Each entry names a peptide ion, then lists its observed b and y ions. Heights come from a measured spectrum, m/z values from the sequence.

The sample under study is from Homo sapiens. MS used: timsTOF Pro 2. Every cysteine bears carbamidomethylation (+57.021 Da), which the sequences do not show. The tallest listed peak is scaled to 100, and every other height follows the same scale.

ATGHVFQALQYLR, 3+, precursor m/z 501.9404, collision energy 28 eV
* 451.266 -- 86 "y3"
* 466.241 -- 52 "b5"
* 579.325 -- 77 "y4"
* 613.309 -- 50 "b6"
* 692.409 -- 100 "y5"
* 741.368 -- 53 "b7"
* 763.446 -- 65 "y6"
* 812.405 -- 57 "b8"
* 891.505 -- 79 "y7"

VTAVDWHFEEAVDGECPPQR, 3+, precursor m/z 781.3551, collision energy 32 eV
* 249.145 -- 100 "y4²⁺"
* 497.283 -- 50 "y4"
* 564.759 -- 68 "y10²⁺"
* 607.777 -- 82 "b10²⁺"
* 629.280 -- 39 "y11²⁺"
* 643.296 -- 59 "b11²⁺"
* 657.314 -- 70 "y5"
* 692.830 -- 68 "b12²⁺"
* 693.801 -- 48 "y12²⁺"
* 750.344 -- 35 "b13²⁺"
* 767.336 -- 72 "y13²⁺"
* 778.854 -- 63 "b14²⁺"
* 786.356 -- 38 "y6"
* 809.394 -- 33 "b7"
* 843.376 -- 59 "b15²⁺"
* 843.378 -- 25 "y7"
* 923.391 -- 31 "b16²⁺"
* 928.905 -- 40 "y15²⁺"
* 956.462 -- 39 "b8"
* 958.405 -- 48 "y8"
* 986.418 -- 43 "y16²⁺"
* 1035.952 -- 43 "y17²⁺"
* 1057.473 -- 50 "y9"
* 1071.471 -- 47 "y18²⁺"
* 1085.505 -- 28 "b9"
* 1121.995 -- 50 "y19²⁺"
* 1128.510 -- 41 "y10"
* 1499.680 -- 30 "b13"

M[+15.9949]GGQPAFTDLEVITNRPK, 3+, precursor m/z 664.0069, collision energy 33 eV
* 558.234 -- 80 "b6"
* 615.357 -- 53 "y5"
* 728.441 -- 67 "y6"
* 800.938 -- 100 "y14²⁺"
* 864.968 -- 58 "y15²⁺"
* 956.552 -- 36 "y8"
* 1285.711 -- 51 "y11"

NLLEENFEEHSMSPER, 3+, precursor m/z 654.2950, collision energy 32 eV
* 341.218 -- 66 "b3"
* 401.214 -- 78 "y3"
* 422.193 -- 68 "y7²⁺"
* 470.261 -- 52 "b4"
* 488.246 -- 64 "y4"
* 624.769 -- 51 "y10²⁺"
* 681.791 -- 49 "y11²⁺"
* 706.319 -- 62 "y6"
* 746.312 -- 57 "y12²⁺"
* 810.833 -- 100 "y13²⁺"
* 843.378 -- 64 "y7"
* 867.375 -- 51 "y14²⁺"
* 923.917 -- 48 "y15²⁺"
* 972.420 -- 25 "y8"
* 1101.463 -- 45 "y9"
* 1362.574 -- 36 "y11"

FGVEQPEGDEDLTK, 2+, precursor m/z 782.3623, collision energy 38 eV
* 248.160 -- 56 "y2"
* 304.166 -- 84 "b3"
* 361.245 -- 30 "y3"
* 433.208 -- 65 "b4"
* 476.271 -- 65 "y4"
* 561.267 -- 100 "b5"
* 658.320 -- 55 "b6"
* 720.341 -- 56 "y6"
* 777.362 -- 57 "y7"
* 787.362 -- 49 "b7"
* 906.405 -- 42 "y8"
* 959.411 -- 37 "b9"
* 1003.458 -- 77 "y9"
* 1131.516 -- 41 "y10"
* 1316.564 -- 46 "b12"

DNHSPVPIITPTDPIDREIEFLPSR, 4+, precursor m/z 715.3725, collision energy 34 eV
* 359.204 -- 25 "y3"
* 374.175 -- 31 "b7²⁺"
* 430.717 -- 33 "b8²⁺"
* 454.168 -- 28 "b4"
* 537.783 -- 63 "b10²⁺"
* 551.221 -- 25 "b5"
* 619.356 -- 19 "y5"
* 631.330 -- 36 "y10²⁺"
* 650.289 -- 46 "b6"
* 736.399 -- 31 "y12²⁺"
* 747.342 -- 11 "b7"
* 793.912 -- 27 "y13²⁺"
* 844.436 -- 22 "y14²⁺"
* 860.426 -- 28 "b8"
* 892.963 -- 100 "y15²⁺"
* 943.486 -- 45 "y16²⁺"
* 973.510 -- 34 "b9"
* 1000.028 -- 28 "y17²⁺"
* 1056.570 -- 16 "y18²⁺"

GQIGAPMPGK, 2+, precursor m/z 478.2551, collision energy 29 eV
* 204.134 -- 3 "y2"
* 301.187 -- 45 "y3"
* 427.230 -- 25 "b5"
* 432.228 -- 28 "y4"
* 529.280 -- 77 "y5"
* 600.317 -- 28 "y6"
* 655.323 -- 30 "b7"
* 657.339 -- 100 "y7"
* 752.376 -- 30 "b8"
* 770.423 -- 98 "y8"
* 809.397 -- 10 "b9"

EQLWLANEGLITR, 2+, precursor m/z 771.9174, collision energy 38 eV
* 258.108 -- 100 "b2"
* 276.167 -- 35 "y2"
* 371.193 -- 99 "b3"
* 389.251 -- 45 "y3"
* 502.335 -- 50 "y4"
* 557.272 -- 48 "b4"
* 559.356 -- 39 "y5"
* 670.356 -- 37 "b5"
* 688.399 -- 41 "y6"
* 741.393 -- 39 "b6"
* 802.442 -- 39 "y7"
* 855.436 -- 37 "b7"
* 873.479 -- 93 "y8"
* 984.479 -- 34 "b8"
* 986.563 -- 82 "y9"
* 1154.584 -- 40 "b10"
* 1172.642 -- 41 "y10"
* 1285.726 -- 24 "y11"

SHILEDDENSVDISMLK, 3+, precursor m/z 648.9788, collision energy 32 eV
* 338.182 -- 38 "b3"
* 391.237 -- 48 "y3"
* 451.266 -- 61 "b4"
* 478.269 -- 62 "y4"
* 503.766 -- 53 "y9²⁺"
* 580.309 -- 66 "b5"
* 591.353 -- 39 "y5"
* 695.336 -- 45 "b6"
* 706.380 -- 100 "y6"
* 805.449 -- 37 "y7"
* 810.363 -- 52 "b7"
* 892.481 -- 29 "y8"
* 939.405 -- 42 "b8"
* 1006.524 -- 55 "y9"
* 1053.448 -- 67 "b9"
* 1140.480 -- 29 "b10"
* 1250.593 -- 26 "y11"

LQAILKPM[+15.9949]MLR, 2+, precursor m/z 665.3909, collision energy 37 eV
* 313.187 -- 61 "b3"
* 426.271 -- 100 "b4"
* 663.332 -- 56 "y5"
* 791.427 -- 74 "y6"
* 904.511 -- 10 "y7"
* 1088.632 -- 35 "y9"

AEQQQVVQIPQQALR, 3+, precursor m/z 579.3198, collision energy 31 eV
* 457.204 -- 44 "b4"
* 487.299 -- 67 "y4"
* 585.263 -- 45 "b5"
* 684.331 -- 28 "b6"
* 712.410 -- 100 "y6"
* 783.400 -- 31 "b7"
* 825.494 -- 45 "y7"
* 911.458 -- 65 "b8"
* 953.553 -- 35 "y8"

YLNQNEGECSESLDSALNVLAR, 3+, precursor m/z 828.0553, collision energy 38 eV
* 359.240 -- 84 "y3"
* 391.198 -- 34 "b3"
* 458.309 -- 28 "y4"
* 519.256 -- 20 "b4"
* 572.352 -- 50 "y5"
* 579.828 -- 55 "y11²⁺"
* 633.299 -- 25 "b5"
* 685.436 -- 100 "y6"
* 756.473 -- 59 "y7"
* 762.342 -- 37 "b6"
* 819.363 -- 21 "b7"
* 843.505 -- 34 "y8"
* 948.406 -- 25 "b8"
* 958.532 -- 54 "y9"
* 1071.616 -- 55 "y10"
* 1108.436 -- 23 "b9"
* 1158.648 -- 27 "y11"
* 1324.511 -- 33 "b11"

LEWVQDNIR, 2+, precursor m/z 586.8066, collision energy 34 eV
* 243.134 -- 73 "b2"
* 402.246 -- 84 "y3"
* 429.213 -- 27 "b3"
* 517.273 -- 34 "y4"
* 528.282 -- 42 "b4"
* 645.331 -- 65 "y5"
* 744.400 -- 100 "y6"
* 930.479 -- 76 "y7"
* 1059.522 -- 41 "y8"

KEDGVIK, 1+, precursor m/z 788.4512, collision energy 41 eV
* 260.197 -- 33 "y2"
* 359.265 -- 45 "y3"
* 373.172 -- 23 "b3"
* 416.287 -- 100 "y4"
* 430.193 -- 65 "b4"
* 529.262 -- 66 "b5"
* 531.314 -- 46 "y5"
* 642.346 -- 43 "b6"
* 660.356 -- 54 "y6"